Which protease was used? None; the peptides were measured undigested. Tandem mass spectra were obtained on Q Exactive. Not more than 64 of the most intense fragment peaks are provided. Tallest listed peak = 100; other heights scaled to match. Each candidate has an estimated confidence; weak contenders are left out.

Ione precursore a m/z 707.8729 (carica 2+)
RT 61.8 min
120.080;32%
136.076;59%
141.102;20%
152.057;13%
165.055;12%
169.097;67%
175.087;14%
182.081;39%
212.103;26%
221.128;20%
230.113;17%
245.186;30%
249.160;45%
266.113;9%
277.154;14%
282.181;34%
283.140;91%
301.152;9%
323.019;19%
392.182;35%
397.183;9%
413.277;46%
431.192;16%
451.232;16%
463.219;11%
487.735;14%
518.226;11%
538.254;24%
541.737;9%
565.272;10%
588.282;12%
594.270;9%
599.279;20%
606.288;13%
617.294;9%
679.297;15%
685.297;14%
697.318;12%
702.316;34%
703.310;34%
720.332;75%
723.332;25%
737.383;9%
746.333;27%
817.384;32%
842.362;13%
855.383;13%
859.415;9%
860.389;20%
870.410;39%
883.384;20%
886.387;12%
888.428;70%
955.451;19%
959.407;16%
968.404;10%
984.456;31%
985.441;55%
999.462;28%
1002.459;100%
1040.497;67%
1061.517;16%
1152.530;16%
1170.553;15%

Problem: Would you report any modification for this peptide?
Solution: Negative.

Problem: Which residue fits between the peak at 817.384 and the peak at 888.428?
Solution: The gap is 71.044, which matches alanine (A), residue mass 71.037.

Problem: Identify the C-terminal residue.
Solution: Leucine or isoleucine, L/I.

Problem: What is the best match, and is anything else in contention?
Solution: QTAFSANPANPAIL (99%)

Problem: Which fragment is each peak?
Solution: 120.080: Imm-F; 141.102: PA-CO internal; 169.097: PA internal; 212.103: b(2)-H2O; 230.113: b(2); 245.186: y(2); 282.181: PAI internal; 283.140: b(3)-H2O; 301.152: b(3); 397.183: NPAN internal; 413.277: y(4); 431.192: b(4)-NH3; 451.232: PANPA internal; 518.226: b(5)-NH3; 588.282: b(6)-H2O; 606.288: b(6); 702.316: b(7)-H2O; 703.310: b(7)-NH3; 720.332: b(7); 817.384: b(8); 870.410: b(9)-H2O; 888.428: b(9); 984.456: b(10)-H2O; 985.441: b(10)-NH3; 1002.459: b(10); 1170.553: b(12)